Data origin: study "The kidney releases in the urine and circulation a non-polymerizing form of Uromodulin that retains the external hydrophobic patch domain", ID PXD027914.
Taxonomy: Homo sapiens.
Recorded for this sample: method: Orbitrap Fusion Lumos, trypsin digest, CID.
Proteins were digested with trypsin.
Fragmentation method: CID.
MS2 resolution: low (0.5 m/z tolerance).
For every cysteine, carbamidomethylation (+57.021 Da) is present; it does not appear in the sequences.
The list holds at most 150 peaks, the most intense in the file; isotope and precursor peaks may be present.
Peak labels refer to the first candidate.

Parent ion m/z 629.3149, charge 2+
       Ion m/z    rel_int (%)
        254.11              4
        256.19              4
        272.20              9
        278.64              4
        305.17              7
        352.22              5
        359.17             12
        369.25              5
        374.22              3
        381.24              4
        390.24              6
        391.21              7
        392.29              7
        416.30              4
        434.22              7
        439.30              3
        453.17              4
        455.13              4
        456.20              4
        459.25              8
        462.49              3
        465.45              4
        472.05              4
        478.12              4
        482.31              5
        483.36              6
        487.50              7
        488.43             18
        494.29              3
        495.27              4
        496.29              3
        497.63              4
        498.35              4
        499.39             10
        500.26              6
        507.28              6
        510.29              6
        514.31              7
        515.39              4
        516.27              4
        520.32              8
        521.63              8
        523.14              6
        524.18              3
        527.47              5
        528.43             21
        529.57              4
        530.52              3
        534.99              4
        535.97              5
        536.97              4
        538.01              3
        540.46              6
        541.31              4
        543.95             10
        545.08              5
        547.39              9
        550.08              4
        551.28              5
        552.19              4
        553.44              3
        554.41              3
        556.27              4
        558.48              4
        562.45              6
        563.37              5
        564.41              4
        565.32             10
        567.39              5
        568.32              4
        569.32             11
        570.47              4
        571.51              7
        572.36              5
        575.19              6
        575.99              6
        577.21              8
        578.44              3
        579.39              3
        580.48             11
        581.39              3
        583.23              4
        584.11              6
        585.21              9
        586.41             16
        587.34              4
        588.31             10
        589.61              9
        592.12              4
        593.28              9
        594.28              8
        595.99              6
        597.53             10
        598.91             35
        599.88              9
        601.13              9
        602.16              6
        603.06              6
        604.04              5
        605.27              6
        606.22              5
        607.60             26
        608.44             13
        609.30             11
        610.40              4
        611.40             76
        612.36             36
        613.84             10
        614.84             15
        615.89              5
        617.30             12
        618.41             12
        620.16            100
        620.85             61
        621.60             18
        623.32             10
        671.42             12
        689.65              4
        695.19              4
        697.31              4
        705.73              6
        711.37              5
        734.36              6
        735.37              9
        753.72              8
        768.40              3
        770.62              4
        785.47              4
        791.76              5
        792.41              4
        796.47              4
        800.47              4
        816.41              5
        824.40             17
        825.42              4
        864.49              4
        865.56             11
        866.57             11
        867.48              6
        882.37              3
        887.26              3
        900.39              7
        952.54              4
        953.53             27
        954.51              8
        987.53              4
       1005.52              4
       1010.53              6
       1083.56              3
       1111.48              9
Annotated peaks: 254.11 -> b2-NH3 | 305.17 -> y3 | 547.39 -> y5 | 620.16 -> prec-H2O++ | 711.37 -> b5 | 824.40 -> y7 or b6 | 953.53 -> b7 | 954.51 -> b7 13C | 987.53 -> y8 | 1010.53 -> b8 | 1111.48 -> b9
Suggested sequence: NRYNYIEGTK (confidence 0.60)
Observed mass: 1256.615 Da